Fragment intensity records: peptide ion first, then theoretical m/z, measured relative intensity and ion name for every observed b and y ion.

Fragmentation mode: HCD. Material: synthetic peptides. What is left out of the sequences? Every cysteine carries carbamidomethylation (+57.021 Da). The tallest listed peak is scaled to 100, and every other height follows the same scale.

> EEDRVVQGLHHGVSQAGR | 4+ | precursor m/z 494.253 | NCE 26
216.12 (2.7)[y4++] 232.14 (12.0)[y2] 259.09 (1.3)[b2] 259.64 (12.0)[y5++] 303.18 (40.0)[y3] 315.15 (1.3)[b5++] 364.68 (1.3)[b6++] 373.53 (4.0)[y11+++]
406.21 (14.7)[y8++] 416.22 (5.3)[y12+++] 431.24 (16.0)[y4] 449.24 (6.7)[y13+++] 457.22 (4.0)[b8++] 474.74 (24.0)[y9++] 515.26 (5.3)[b14+++] 518.27 (38.7)[y5]
531.28 (5.3)[y10++] 534.30 (5.3)[y15+++] 557.94 (1.3)[b15+++] 559.79 (100.0)[y11++] 572.64 (36.0)[y16+++] 582.29 (4.0)[b10++] 615.65 (18.7)[y17+++] 617.34 (4.0)[y6]
623.82 (82.7)[y12++] 629.29 (10.7)[b5] 673.36 (9.3)[y13++] 674.36 (24.0)[y7] 679.33 (6.7)[b12++] 728.36 (6.7)[b6] 728.87 (5.3)[b13++] 772.38 (1.3)[b14++]
811.42 (13.3)[y8]

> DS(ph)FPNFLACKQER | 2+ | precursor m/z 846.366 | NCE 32
175.12 (6.0)[y1] 304.16 (3.0)[y2] 432.22 (8.0)[y3] 526.27 (4.0)[y8++] 560.32 (6.0)[y4] 583.29 (6.0)[y9++] 631.82 (100.0)[y10++] 705.35 (9.0)[y11++]
720.35 (18.0)[y5] 788.85 (12.0)[y12++] 791.38 (43.0)[y6] 904.47 (30.0)[y7] 1051.54 (16.0)[y8] 1165.58 (13.0)[y9] 1262.63 (36.0)[y10]

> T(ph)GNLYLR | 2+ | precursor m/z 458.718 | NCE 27
175.12 (17.0)[y1] 239.04 (1.0)[b2] 282.68 (3.0)[y4++] 288.20 (25.0)[y2] 339.70 (2.0)[y5++] 353.09 (5.0)[b3] 451.27 (65.0)[y3] 564.35 (100.0)[y4]
678.39 (17.0)[y5] 735.41 (45.0)[y6]

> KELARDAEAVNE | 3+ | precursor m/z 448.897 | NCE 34
148.06 (71.0)[y1] 258.14 (5.0)[b2] 262.10 (25.0)[y2] 357.20 (6.0)[b6++] 371.23 (2.0)[b3] 392.72 (12.0)[b7++] 442.27 (2.0)[b4] 457.24 (58.0)[b8++]
492.76 (100.0)[b9++] 542.29 (9.0)[b10++] 598.37 (1.0)[b5] 599.31 (2.0)[b11++] 713.39 (2.0)[b6] 784.43 (2.0)[b7] 913.47 (11.0)[b8] 984.51 (10.0)[b9]

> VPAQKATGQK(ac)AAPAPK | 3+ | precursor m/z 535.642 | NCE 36
147.11 (16.0)[y1] 197.13 (9.0)[b2] 206.63 (1.0)[y4++] 242.15 (2.0)[y5++] 244.17 (100.0)[y2] 268.17 (2.0)[b3] 315.20 (6.0)[y3] 362.72 (6.0)[y7++]
412.26 (52.0)[y4] 483.29 (36.0)[y5] 554.33 (50.0)[y6] 597.34 (11.0)[b12++] 605.35 (17.0)[y12++] 669.38 (15.0)[y13++] 704.90 (34.0)[y14++] 724.44 (32.0)[y7]
753.43 (16.0)[b8] 852.49 (3.0)[y8] 881.48 (3.0)[b9] 909.52 (19.0)[y9] 1010.56 (22.0)[y10] 1081.60 (23.0)[y11] 1209.69 (8.0)[y12]

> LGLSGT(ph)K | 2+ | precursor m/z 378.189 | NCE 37
147.11 (98.0)[y1] 171.11 (100.0)[b2] 328.13 (4.0)[y2] 371.23 (4.0)[b4] 472.18 (27.0)[y4] 642.29 (23.0)[y6]

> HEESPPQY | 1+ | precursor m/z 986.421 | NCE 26
267.11 (5.0)[b2] 396.15 (5.0)[b3] 407.19 (7.0)[y3] 483.18 (11.0)[b4] 504.25 (100.0)[y4] 580.24 (6.0)[b5] 591.28 (13.0)[y5] 720.32 (2.0)[y6]
805.35 (13.0)[b7]

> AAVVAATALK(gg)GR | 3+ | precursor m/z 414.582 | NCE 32
143.08 (59.0)[b2] 175.12 (12.0)[y1] 232.14 (48.0)[y2] 242.15 (46.0)[b3] 294.18 (15.0)[y4++] 329.70 (7.0)[y5++] 341.22 (13.0)[b4] 380.23 (11.0)[y6++]
412.26 (8.0)[b5] 415.75 (2.0)[y7++] 451.26 (2.0)[y8++] 474.28 (92.0)[y3] 483.29 (3.0)[b6] 587.36 (100.0)[y4] 658.40 (98.0)[y5] 759.45 (84.0)[y6]
830.48 (77.0)[y7] 901.52 (95.0)[y8] 1000.59 (8.0)[y9]